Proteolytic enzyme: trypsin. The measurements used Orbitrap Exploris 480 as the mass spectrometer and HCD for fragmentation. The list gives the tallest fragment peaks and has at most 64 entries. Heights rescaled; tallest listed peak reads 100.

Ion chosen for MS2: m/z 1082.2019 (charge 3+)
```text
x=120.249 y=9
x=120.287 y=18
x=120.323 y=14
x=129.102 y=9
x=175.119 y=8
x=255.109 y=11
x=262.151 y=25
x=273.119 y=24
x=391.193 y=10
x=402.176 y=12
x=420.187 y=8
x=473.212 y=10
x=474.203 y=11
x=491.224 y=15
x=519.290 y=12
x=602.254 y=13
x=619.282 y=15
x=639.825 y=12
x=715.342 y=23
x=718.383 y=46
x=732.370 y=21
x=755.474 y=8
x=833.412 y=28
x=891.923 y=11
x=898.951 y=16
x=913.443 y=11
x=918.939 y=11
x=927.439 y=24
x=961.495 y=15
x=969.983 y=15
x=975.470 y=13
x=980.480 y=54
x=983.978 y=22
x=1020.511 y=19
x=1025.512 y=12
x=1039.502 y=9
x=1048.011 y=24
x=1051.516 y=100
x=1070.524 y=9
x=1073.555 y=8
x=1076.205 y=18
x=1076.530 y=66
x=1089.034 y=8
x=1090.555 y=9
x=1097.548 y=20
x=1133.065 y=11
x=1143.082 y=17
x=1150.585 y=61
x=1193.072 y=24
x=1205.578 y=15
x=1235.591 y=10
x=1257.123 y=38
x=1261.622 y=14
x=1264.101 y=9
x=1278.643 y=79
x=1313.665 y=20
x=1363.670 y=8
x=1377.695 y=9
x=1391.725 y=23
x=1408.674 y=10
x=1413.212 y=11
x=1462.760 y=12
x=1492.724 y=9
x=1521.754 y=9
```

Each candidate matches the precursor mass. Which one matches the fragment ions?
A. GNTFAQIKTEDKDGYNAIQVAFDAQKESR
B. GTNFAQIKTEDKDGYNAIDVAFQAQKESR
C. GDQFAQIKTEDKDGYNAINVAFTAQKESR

Answer: A, GNTFAQIKTEDKDGYNAIQVAFDAQKESR. b and y ion matches: 35 for A, 29 for B and 7 for C.

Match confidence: secure, 99%
Interpreted peaks:
y1	175.12
b3-H2O	255.11
y2	262.15
b3	273.12
y3	391.19
b4-H2O	402.18
b4	420.19
b5-H2O	473.21
b5-NH3	474.20
b5	491.22
y4	519.29
b6-NH3	602.25
b6	619.28
y11^2	639.83
b7-NH3	715.34
y6	718.38
b7	732.37
y7	833.41
b16^2	891.92
y16^2	898.95
b17^2	927.44
b18-NH3^2	975.47
y8	980.48
b18^2	983.98
y18^2	1020.51
b19-NH3^2	1039.50
b19^2	1048.01
y9	1051.52
precursor-H2O^3	1076.21
precursor-NH3^3	1076.53
b20-NH3^2	1089.03
b10	1090.56
b20^2	1097.55
b21^2	1133.07
y10	1150.59
y21^2	1193.07
b11	1205.58
y22^2	1257.12
y11-NH3	1261.62
b23^2	1264.10
y11	1278.64
y23^2	1313.67
b25^2	1363.67
y24^2	1377.70
y12	1391.73
y25^2	1413.21
y13	1462.76